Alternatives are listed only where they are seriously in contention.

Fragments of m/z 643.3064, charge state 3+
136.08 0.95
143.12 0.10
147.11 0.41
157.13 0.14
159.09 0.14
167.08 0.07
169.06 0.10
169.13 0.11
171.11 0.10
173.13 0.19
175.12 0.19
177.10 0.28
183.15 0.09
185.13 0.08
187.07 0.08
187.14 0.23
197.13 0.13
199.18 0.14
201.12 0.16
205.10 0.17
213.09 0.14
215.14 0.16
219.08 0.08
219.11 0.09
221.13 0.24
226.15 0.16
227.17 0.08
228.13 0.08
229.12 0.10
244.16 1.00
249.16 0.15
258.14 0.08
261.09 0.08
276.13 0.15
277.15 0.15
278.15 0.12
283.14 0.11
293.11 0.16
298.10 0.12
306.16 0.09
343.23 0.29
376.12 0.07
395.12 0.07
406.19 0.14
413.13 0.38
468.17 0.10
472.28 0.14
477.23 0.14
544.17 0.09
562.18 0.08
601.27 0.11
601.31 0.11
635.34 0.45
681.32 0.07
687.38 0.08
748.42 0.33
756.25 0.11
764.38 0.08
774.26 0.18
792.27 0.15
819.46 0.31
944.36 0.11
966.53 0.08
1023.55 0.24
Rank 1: EGEDMETIGFALYEVPK
Certainty: confident, 99%
Mods: none
Explained intensity: 77%
Bond coverage: 12 of 16
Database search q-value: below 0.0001
Precursor neutral mass: 1926.897 Da
Order taken from the database: E1-G2, E3-M5, E6-T7
Annotation: 244.16 = y2 | 136.08 = imm. Y | 635.34 = y5 | 147.11 = y1 | 413.13 = b4-18 | 748.42 = y6 | 819.46 = y7 | 343.23 = y3 | 177.10 = int(GF-28) | 1023.55 = y9 | 187.14 = int(TI-28) | 774.26 = b7-18 | 205.10 = int(GF) | 201.12 = int(EV-28) | 293.11 = int(YE) | 215.14 = int(TI) | 226.15 = y2-18 | 277.15 = int(LY) | 276.13 = int(GFA) | 792.27 = b7 | 249.16 = int(LY-28) | 406.19 = int(LYE) | 477.23 = int(ALYE) | 472.28 = y4 | 157.13 = int(AL-28) | 197.13 = int(VP) | 298.10 = b3-18 | 169.13 = int(VP-28) | 944.36 = b9-18 | 169.06 = b2-18 | 229.12 = int(EV) | 171.11 = int(IG) | 143.12 = int(IG-28) | 544.17 = b5-18 | 219.11 = int(FA) | 966.53 = y8 | 562.18 = b5 | 185.13 = int(AL) | 261.09 = int(ME) | 187.07 = b2 | 376.12 = int(EDM)

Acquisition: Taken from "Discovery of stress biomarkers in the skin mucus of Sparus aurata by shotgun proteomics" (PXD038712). Sample source (organism): Sparus aurata. Recorded for this sample: material: skin mucus; treatment: hypoxia. The peptides come from proteins digested with trypsin. Instrument used: Q Exactive.